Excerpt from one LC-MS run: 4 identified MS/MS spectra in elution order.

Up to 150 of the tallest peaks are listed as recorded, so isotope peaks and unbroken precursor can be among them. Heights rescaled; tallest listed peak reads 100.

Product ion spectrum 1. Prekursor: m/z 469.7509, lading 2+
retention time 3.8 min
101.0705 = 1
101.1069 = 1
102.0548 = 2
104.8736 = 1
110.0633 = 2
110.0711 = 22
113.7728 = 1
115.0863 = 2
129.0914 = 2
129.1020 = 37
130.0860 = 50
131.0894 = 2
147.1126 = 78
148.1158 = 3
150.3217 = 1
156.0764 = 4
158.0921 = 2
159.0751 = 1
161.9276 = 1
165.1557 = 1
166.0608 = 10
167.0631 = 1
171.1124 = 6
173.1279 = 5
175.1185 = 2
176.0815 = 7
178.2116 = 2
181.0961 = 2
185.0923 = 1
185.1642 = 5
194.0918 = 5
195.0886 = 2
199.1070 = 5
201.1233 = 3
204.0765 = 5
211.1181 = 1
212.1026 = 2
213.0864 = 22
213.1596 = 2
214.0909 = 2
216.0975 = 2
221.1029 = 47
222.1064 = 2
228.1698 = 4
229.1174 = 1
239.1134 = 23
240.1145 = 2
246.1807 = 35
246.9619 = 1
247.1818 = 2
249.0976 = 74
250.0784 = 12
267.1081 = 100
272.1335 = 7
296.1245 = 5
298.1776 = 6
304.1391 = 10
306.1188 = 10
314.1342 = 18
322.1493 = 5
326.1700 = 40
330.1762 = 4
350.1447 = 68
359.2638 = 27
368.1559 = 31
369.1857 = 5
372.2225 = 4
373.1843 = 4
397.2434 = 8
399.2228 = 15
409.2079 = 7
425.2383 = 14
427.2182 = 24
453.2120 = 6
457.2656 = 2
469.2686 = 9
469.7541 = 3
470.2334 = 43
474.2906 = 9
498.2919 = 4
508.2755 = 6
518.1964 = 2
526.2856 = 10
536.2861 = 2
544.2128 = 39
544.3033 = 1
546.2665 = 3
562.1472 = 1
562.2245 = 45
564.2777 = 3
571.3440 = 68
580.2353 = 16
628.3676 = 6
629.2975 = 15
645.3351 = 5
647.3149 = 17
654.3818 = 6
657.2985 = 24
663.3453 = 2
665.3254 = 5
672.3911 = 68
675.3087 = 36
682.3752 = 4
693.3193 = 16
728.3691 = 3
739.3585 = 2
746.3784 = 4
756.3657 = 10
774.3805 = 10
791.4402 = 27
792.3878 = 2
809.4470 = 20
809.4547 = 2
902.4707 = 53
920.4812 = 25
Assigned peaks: 147.1126 (y1+ +K) | 246.1807 (y2+ +V) | 359.2638 (y3+ +I) | 474.2906 (y4+ +D) | 571.3440 (y5+ +P) | 672.3911 (y6+ +T) | 809.4547 (y7+ +H) | 267.1081 (b2+ +EH) | 368.1559 (b3+ +T) | 580.2353 (b5+ +PD) | 693.3193 (b6+ +I) | 792.3878 (b7+ +V) | 129.1020 (y1-H2O+) | 130.0860 (y1-NH3+) | 228.1698 (y2-H2O+) | 457.2656 (y4-NH3+) | 654.3818 (y6-H2O+) | 791.4402 (y7-H2O+) | 249.0976 (b2-H2O+) | 350.1447 (b3-H2O+) | 562.2245 (b5-H2O+) | 675.3087 (b6-H2O+) | 774.3805 (b7-H2O+) | 102.0548 (a1+) | 239.1134 (a2+) | 665.3254 (a6+) | 171.1124 (TP-CO internal) | 181.0961 (TP-H2O internal) | 185.0923 (PD-CO internal) | 185.1642 (IV-CO internal) | 199.1070 (TP internal) | 201.1233 (DI-CO internal) | 213.0864 (PD internal) | 213.1596 (IV internal) | 229.1174 (DI internal) | 296.1245 (TPD-H2O internal) | 314.1342 (TPD internal) | 326.1700 (PDI internal) | 425.2383 (PDIV internal) | 427.2182 (TPDI internal) | 101.1069 (Imm-K) | 110.0711 (Imm-H) | 131.0894 (y1-NH3+ isotope) | 148.1158 (y1+ isotope) | 214.0909 (PD internal isotope) | 240.1145 (a2+ isotope) | 247.1818 (y2+ isotope)
First choice: EHTPDIVK
Probability correct: 99%

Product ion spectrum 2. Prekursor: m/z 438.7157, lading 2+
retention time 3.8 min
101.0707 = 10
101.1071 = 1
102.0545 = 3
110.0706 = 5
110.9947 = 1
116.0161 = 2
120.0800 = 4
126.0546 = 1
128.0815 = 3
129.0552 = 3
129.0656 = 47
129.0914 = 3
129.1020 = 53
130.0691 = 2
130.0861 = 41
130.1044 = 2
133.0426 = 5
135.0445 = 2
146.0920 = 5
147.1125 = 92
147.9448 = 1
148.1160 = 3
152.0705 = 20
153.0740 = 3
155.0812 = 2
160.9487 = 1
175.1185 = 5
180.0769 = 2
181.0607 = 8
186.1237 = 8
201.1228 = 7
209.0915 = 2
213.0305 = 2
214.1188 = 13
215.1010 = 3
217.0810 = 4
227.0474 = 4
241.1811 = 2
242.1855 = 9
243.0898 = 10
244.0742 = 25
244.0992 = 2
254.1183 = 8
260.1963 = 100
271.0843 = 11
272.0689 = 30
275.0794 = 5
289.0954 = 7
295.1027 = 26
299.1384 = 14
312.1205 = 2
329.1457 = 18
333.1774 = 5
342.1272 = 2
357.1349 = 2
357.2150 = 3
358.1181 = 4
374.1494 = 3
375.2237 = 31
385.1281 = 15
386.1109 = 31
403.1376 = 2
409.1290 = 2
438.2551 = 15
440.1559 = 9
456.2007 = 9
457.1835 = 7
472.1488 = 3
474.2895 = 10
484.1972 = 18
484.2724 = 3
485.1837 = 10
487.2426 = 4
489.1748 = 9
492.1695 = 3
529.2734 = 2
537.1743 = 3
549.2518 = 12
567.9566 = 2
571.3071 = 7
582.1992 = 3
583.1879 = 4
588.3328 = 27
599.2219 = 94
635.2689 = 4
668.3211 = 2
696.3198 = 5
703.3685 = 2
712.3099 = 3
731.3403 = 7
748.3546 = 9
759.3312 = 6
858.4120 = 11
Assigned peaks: 147.1125 (y1+ +K) | 260.1963 (y2+ +I) | 375.2237 (y3+ +D) | 474.2895 (y4+ +V) | 588.3328 (y5+ +N) | 748.3546 (y6+ +C[Carbamidomethyl]) | 289.0954 (b2+ +QC[Carbamidomethyl]) | 403.1376 (b3+ +N) | 129.1020 (y1-H2O+) | 130.0861 (y1-NH3+) | 242.1855 (y2-H2O+) | 357.2150 (y3-H2O+) | 571.3071 (y5-NH3+) | 731.3403 (y6-NH3+) | 271.0843 (b2-H2O+) | 272.0689 (b2-NH3+) | 385.1281 (b3-H2O+) | 386.1109 (b3-NH3+) | 484.1972 (b4-H2O+) | 485.1837 (b4-NH3+) | 599.2219 (b5-H2O+) | 712.3099 (b6-H2O+) | 101.0707 (a1+) | 186.1237 (NV-CO internal) | 214.1188 (NV internal) | 215.1010 (VD internal) | 275.0794 (C[Carbamidomethyl]N internal) | 329.1457 (NVD internal) | 374.1494 (C[Carbamidomethyl]NV internal) | 489.1748 (C[Carbamidomethyl]NVD internal) | 101.1071 (Imm-K) | 133.0426 (Imm-C(cam)) | 130.1044 (y1-H2O+ isotope) | 148.1160 (y1+ isotope)
First choice: QC[Carbamidomethyl]NVDIK
Probability correct: 99%

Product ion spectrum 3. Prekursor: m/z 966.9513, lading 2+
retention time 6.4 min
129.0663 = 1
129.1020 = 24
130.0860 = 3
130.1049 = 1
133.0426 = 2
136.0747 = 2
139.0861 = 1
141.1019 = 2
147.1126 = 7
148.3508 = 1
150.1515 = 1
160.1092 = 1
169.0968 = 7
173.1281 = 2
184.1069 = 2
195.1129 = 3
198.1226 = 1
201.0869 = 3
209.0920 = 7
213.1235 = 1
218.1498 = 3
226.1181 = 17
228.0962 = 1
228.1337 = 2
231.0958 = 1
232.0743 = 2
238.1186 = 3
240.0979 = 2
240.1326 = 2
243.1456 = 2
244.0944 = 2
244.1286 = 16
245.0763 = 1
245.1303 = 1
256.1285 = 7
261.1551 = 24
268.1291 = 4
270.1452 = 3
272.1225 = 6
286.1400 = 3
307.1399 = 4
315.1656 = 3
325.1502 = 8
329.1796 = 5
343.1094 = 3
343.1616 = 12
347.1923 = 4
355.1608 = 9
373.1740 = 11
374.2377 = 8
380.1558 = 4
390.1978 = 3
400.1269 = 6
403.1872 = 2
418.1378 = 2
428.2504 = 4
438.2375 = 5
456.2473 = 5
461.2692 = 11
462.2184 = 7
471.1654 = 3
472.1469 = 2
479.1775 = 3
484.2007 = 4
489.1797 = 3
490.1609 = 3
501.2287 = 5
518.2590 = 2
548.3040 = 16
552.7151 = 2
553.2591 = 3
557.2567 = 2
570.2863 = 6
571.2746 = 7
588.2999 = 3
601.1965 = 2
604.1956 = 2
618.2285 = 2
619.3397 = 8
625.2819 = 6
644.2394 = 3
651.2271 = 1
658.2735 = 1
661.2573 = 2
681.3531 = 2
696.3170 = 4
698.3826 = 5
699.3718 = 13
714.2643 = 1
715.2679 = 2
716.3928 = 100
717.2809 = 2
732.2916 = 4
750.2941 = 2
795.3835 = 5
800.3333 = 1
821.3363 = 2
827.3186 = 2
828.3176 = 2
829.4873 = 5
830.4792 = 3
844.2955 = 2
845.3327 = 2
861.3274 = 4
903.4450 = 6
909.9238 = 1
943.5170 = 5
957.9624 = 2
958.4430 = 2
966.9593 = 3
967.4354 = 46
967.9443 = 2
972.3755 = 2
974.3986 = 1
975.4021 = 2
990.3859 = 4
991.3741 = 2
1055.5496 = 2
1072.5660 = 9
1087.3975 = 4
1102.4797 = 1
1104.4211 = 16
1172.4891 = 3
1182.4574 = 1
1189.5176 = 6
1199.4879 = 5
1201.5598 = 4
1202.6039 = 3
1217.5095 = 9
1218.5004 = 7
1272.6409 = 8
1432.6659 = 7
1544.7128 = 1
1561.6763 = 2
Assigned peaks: 147.1126 (y1+ +K) | 261.1551 (y2+ +N) | 374.2377 (y3+ +L) | 461.2692 (y4+ +S) | 548.3040 (y5+ +S) | 619.3397 (y6+ +A) | 716.3928 (y7+ +P) | 829.4873 (y8+ +I) | 943.5170 (y9+ +N) | 1072.5660 (y10+ +E) | 1272.6409 (y12+ +AE) | 1432.6659 (y13+ +C[Carbamidomethyl]) | 244.1286 (b2+ +DK) | 373.1740 (b3+ +E) | 501.2287 (b4+ +Q) | 661.2573 (b5+ +C[Carbamidomethyl]) | 732.2916 (b6+ +A) | 861.3274 (b7+ +E) | 990.3859 (b8+ +E) | 1104.4211 (b9+ +N) | 552.7151 (b9++) | 1217.5095 (b10+ +I) | 129.1020 (y1-H2O+) | 130.0860 (y1-NH3+) | 243.1456 (y2-H2O+) | 698.3826 (y7-H2O+) | 699.3718 (y7-NH3+) | 1055.5496 (y10-NH3+) | 226.1181 (b2-H2O+) | 355.1608 (b3-H2O+) | 484.2007 (b4-NH3+) | 644.2394 (b5-NH3+) | 715.2679 (b6-NH3+) | 972.3755 (b8-H2O+) | 1087.3975 (b9-NH3+) | 1199.4879 (b10-H2O+) | 1189.5176 (a10+) | 958.4430 (parent-NH3++) | 141.1019 (PA-CO internal) | 169.0968 (PA internal) | 201.0869 (AE internal) | 228.1337 (NI internal) | 232.0743 (C[Carbamidomethyl]A internal) | 238.1186 (PAS-H2O internal) | 244.0944 (EN internal) | 256.1285 (PAS internal) | 315.1656 (SLN internal) | 343.1616 (PASS internal) | 400.1269 (EQC[Carbamidomethyl]-H2O internal) | 418.1378 (EQC[Carbamidomethyl] internal) | 456.2473 (PASSL internal) | 490.1609 (C[Carbamidomethyl]AEE internal) | 570.2863 (PASSLN internal) | 133.0426 (Imm-C(cam)) | 130.1049 (y1-H2O+ isotope) | 245.1303 (b2+ isotope)
First choice: DKEQC[Carbamidomethyl]AEENIPASSLNK
Probability correct: 99%

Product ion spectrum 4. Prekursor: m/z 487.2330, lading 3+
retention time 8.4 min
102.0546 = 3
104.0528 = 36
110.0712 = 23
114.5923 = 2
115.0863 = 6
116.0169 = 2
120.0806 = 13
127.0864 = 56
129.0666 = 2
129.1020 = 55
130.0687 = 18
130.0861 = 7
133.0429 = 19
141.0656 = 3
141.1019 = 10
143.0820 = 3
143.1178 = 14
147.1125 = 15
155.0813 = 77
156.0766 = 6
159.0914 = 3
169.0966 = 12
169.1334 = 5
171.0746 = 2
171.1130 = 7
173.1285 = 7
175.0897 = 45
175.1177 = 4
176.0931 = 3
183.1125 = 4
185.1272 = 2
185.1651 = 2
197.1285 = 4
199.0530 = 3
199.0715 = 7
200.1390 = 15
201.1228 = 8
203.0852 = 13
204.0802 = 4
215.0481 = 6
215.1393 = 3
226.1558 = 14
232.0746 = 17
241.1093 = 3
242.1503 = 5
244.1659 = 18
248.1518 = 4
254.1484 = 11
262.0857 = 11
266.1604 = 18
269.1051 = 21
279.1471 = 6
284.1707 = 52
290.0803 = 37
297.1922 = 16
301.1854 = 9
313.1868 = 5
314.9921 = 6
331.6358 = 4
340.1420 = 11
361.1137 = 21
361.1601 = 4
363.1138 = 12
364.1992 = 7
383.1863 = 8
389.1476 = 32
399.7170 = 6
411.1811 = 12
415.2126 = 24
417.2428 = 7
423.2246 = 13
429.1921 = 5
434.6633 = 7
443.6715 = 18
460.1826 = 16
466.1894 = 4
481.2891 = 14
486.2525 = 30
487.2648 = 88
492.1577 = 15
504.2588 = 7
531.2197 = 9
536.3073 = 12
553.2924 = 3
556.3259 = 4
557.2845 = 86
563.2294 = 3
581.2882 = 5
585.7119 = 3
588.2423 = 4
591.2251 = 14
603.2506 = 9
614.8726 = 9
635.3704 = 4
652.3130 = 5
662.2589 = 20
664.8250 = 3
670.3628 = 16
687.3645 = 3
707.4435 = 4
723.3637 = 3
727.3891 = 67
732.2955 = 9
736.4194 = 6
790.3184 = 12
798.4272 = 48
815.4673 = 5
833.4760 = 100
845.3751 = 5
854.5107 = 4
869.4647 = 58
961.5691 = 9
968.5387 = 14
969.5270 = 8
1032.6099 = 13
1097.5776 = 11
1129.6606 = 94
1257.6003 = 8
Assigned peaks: 147.1125 (y1+ +K) | 284.1707 (y2+ +H) | 415.2126 (y3+ +M) | 557.2845 (y5+ +AA) | 279.1471 (y5++) | 670.3628 (y6+ +L) | 727.3891 (y7+ +G) | 364.1992 (y7++) | 798.4272 (y8+ +A) | 399.7170 (y8++) | 869.4647 (y9+ +A) | 968.5387 (y10+ +V) | 1097.5776 (y11+ +E) | 1257.6003 (y12+ +C[Carbamidomethyl]) | 664.8250 (y13++ +A) | 203.0852 (b2+ +MA) | 363.1138 (b3+ +C[Carbamidomethyl]) | 492.1577 (b4+ +E) | 591.2251 (b5+ +V) | 662.2589 (b6+ +A) | 790.3184 (b8+ +AG) | 129.1020 (y1-H2O+) | 130.0861 (y1-NH3+) | 266.1604 (y2-H2O+) | 175.0897 (a2+) | 563.2294 (a5+) | 242.1503 (VAA internal) | 313.1868 (AAGL internal) | 340.1420 (AMH internal) | 361.1137 (AC[Carbamidomethyl]E internal) | 389.1476 (C[Carbamidomethyl]EV internal) | 411.1811 (AAMH internal) | 460.1826 (AC[Carbamidomethyl]EV internal) | 102.0546 (Imm-E) | 104.0528 (Imm-M) | 110.0712 (Imm-H) | 133.0429 (Imm-C(cam)) | 176.0931 (a2+ isotope)
First choice: MAC[Carbamidomethyl]EVAAGLAAMHK
Probability correct: 99%

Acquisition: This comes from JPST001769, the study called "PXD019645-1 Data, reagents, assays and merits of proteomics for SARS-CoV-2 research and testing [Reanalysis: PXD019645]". The peptides come from proteins digested with trypsin. Run on Orbitrap Fusion Lumos.